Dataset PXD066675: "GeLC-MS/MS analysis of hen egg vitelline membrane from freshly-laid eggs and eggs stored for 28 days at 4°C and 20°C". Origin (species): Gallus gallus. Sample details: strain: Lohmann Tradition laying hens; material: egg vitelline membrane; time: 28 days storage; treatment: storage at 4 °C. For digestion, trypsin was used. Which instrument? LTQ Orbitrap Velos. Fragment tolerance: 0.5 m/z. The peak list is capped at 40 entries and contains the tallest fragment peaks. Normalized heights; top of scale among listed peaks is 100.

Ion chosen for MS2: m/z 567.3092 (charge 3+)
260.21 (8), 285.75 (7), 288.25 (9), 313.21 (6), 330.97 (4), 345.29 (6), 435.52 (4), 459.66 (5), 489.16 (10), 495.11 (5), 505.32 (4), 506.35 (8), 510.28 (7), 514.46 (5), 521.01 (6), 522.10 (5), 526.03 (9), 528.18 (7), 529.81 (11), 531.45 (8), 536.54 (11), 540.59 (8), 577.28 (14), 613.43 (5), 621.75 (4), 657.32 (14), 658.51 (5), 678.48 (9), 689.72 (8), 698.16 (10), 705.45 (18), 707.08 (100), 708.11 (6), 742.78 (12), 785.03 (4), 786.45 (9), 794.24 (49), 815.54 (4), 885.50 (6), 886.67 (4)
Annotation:
  288.25 y2+
  285.75 y5++
  657.32 y6+
  786.45 y7+
  885.50 y8+
  794.24 y14++
  529.81 y14+++
  815.54 b7+
  260.21 a2+
  678.48 y12++ or b12++
  698.16 b13-H2O++ or y13-H2O++
  707.08 y13++ or b13++
  658.51 y6+ iso1
Suggested sequence: IC(+71.04)GLQTKVESPQGLR
Confidence: likely
Precursor neutral mass: 1698.906 Da